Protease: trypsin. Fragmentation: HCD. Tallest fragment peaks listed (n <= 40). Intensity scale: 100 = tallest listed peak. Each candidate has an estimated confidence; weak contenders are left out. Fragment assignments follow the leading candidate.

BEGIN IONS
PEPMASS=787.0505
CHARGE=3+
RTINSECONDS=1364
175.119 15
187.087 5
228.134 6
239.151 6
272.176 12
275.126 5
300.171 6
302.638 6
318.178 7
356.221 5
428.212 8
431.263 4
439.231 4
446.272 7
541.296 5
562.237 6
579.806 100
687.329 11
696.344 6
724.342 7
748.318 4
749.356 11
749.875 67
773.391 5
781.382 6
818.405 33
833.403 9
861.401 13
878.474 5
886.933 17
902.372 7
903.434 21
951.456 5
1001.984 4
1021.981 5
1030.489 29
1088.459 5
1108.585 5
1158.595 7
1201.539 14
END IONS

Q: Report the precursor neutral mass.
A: 2358.130 Da [(m/z − 1.00728) × 3].

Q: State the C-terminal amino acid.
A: Arginine [R].

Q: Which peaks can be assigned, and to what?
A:
y1 175.119
y4 446.272
y8 903.434
y10 1158.595
y10^2 579.806
y13^2 749.875
y14^2 818.405
y15^2 886.933
y16^2 951.456
y17^2 1001.984
y18^2 1030.489
y18^3 687.329
y19^3 749.356
b2 300.171
b6 724.342
b7 861.401
b10 1201.539
y18-NH3^2 1021.981
a2 272.176
a6 696.344
a7 833.403
precursor-NH3^3 781.382
internal HH 275.126

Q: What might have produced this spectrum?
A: LWGTEHHPQDVRPAC[+57.0215]EASLR
How sure: near certain, 99%